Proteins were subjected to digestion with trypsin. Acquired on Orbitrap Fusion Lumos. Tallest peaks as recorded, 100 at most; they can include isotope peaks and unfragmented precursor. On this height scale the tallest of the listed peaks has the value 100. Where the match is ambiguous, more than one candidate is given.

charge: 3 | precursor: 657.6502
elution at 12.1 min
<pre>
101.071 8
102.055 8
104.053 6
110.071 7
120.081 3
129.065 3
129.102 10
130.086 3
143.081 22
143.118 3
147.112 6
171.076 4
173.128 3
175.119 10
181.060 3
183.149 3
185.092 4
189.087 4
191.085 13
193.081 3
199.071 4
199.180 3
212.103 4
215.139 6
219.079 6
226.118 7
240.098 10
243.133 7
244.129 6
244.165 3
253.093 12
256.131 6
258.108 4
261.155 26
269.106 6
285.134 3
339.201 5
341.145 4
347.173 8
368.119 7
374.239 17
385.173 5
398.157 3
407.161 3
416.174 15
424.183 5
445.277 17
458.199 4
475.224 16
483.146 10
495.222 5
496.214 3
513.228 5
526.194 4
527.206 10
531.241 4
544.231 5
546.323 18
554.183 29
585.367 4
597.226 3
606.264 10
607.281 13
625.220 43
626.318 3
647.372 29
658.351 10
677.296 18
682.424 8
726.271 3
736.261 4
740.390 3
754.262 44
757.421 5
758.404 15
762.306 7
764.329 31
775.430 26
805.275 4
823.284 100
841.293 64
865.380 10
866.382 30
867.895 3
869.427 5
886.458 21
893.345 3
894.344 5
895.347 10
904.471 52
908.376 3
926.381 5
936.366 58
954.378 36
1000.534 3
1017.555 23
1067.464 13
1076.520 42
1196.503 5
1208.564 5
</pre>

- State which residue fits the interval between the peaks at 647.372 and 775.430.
  Subtraction gives 128.058, which matches the residue mass of glutamine (Q) (128.059).

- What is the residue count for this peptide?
  Residues: 18.

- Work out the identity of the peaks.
  * 823.284 = b8-H2O
* 841.293 = b8
* 936.366 = b9-H2O
* 904.471 = y8
* 754.262 = b7
* 625.220 = b6
* 954.378 = b9
* 554.183 = b5
* 647.372 = y6
* 775.430 = y7
* 261.155 = y2
* 1017.555 = y9
* 143.081 = int. AA
* 886.458 = y8-H2O
* 546.323 = y5
* 445.277 = y4
* 374.239 = y3
* 758.404 = y7-NH3
* 1067.464 = b10
* 253.093 = b2
* 483.146 = b4
* 129.102 = y1-H2O
* 240.098 = int. EQ-H2O
* 101.071 = immonium Q
* 102.055 = immonium E
* 110.071 = immonium H
* 243.133 = int. IE
* 368.119 = b3
* 147.112 = y1
* 215.139 = int. IE-CO
* 244.129 = y2-NH3
* 1196.503 = b11
* 757.421 = y7-H2O
* 926.381 = a9
* 258.108 = int. EQ
* 130.086 = y1-NH3
* 597.226 = a6
* 1000.534 = y9-NH3
* 726.271 = a7

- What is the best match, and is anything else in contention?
  DHDDAAESLIEQTTALNK
Estimated confidence: very high
Probably co-isolated: SMQMFHMPITSAMQGDR (3+), giving y1 175.119, b2 219.079, y4 475.224, y5 606.264, b6 762.306, y7 764.329, y8 865.380, b7 893.345